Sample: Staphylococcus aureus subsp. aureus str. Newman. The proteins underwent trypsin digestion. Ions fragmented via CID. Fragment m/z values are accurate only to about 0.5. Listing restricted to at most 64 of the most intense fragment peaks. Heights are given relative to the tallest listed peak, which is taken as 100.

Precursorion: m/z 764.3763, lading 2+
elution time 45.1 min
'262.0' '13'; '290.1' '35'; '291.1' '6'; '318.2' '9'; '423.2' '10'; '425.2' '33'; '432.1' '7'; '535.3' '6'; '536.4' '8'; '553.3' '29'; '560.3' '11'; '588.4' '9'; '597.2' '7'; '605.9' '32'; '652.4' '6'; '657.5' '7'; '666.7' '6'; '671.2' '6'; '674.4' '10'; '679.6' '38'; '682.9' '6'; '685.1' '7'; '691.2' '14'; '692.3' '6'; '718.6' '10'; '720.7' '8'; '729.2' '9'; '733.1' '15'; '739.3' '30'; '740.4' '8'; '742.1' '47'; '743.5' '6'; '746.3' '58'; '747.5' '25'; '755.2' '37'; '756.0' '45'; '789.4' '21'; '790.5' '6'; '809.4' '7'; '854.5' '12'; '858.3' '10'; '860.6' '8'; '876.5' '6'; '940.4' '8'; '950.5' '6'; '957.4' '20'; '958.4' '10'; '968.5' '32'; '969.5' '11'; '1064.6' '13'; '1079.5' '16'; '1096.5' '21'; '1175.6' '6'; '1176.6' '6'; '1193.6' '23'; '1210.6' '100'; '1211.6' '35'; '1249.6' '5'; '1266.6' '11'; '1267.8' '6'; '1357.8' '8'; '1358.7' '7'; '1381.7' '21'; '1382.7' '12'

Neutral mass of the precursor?
1526.738 Da, which is the difference m/z − 1.00728 multiplied by 2.

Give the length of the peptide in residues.
12 residues.

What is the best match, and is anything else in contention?
[+57.0215]-LFNQNDSVKYDK
Confidence: 90%

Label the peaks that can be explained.
262.0 y2 | 425.2 y3 | 553.3 y4 | 652.4 y5 | 739.3 y6 | 854.5 y7 | 968.5 y8 | 1096.5 y9 | 1210.6 y10 | 605.9 y10++ | 1357.8 y11 | 679.6 y11++ | 318.2 b2 | 432.1 b3 | 560.3 b4 | 674.4 b5 | 789.4 b6 | 876.5 b7 | 1266.6 b10 | 1381.7 b11 | 535.3 y4-H2O | 536.4 y4-NH3 | 950.5 y8-H2O | 1079.5 y9-NH3 | 1193.6 y10-NH3 | 858.3 b7-H2O | 957.4 b8-H2O | 1249.6 b10-NH3 | 290.1 a2 | 755.2 precursor-H2O++ | 740.4 y6 M+1 | 790.5 b6 M+1 | 958.4 b8-H2O M+1 | 969.5 y8 M+1 | 1211.6 y10 M+1 | 1358.7 y11 M+1 | 1382.7 b11 M+1

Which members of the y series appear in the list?
y2, y3, y4, y5, y6, y7, y8, y9, y10 and y11.